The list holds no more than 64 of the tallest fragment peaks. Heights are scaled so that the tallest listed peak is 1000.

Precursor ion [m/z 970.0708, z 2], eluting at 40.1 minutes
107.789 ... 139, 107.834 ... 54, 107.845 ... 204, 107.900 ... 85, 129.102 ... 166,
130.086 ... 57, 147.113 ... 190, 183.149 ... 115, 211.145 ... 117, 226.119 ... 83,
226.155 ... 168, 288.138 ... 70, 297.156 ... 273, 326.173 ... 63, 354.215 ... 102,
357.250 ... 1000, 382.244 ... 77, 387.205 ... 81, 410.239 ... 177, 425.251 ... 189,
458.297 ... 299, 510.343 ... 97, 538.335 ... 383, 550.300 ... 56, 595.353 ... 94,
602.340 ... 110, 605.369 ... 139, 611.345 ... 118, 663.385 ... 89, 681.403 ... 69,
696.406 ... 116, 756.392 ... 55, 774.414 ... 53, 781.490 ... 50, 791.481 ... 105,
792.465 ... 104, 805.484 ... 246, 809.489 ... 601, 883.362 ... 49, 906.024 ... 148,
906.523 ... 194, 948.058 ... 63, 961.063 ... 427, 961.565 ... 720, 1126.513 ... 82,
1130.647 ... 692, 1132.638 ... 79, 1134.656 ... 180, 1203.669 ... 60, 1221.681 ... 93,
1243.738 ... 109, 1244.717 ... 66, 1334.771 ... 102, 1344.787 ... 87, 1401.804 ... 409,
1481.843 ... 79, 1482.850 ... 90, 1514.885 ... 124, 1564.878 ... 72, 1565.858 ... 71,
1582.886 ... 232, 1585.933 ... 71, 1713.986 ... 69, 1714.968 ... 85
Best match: KPGAAIGTIPIDSIFTPIK
Confidence: 99%
Calculated monoisotopic mass: 1938.1190 Da | Precursor mass error: +4.1 ppm | Source protein: DNA-directed RNA polymerase subunit alpha (rpoA, F0RF18) | Taxon: Cellulophaga lytica | Order not shown by the fragments: G3-A4, P10-D12, P17-I18
Peak annotations:
y3+: 357.250
precursor-NH3++: 961.565
y10+: 1130.647
b9+: 809.489
precursor-H2O++: 961.063
y13+: 1401.804
b6+: 538.335
y4+: 458.297
internal PGAA: 297.156
y7+: 805.484
b16+: 1582.886
y18++ isotope: 906.523
y1+: 147.113
b5+: 425.251
b12+: 1134.656
internal PGAAI: 410.239
b2+: 226.155
y1-H2O+: 129.102
y18++: 906.024
y5+: 605.369
y14+: 1514.885
b13++: 611.345
internal IP: 211.145
b8+: 696.406
internal IP-CO: 183.149
b13-H2O++: 602.340
y11+: 1243.738
b9-H2O+: 791.481
b9-NH3+: 792.465
b4+: 354.215
b14+: 1334.771
a6+: 510.343
b7+: 595.353
b13+: 1221.681
b15+ isotope: 1482.850
y12+: 1344.787
internal PGA: 226.119
b15+: 1481.843
b16-H2O+: 1564.878
y15+: 1585.933
b16-NH3+: 1565.858
y17+: 1713.986
internal PID: 326.173
b13-H2O+: 1203.669
y1-NH3+: 130.086
a9+: 781.490

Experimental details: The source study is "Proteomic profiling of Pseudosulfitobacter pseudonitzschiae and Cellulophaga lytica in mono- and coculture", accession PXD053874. The study covers Cellulophaga lytica and Pseudosulfitobacter pseudonitzschiae. The sample: material: cells from agar colonies; medium: RMAR agar (1.2% agar). The proteins underwent trypsin digestion. These are HCD spectra acquired on Orbitrap Exploris 480.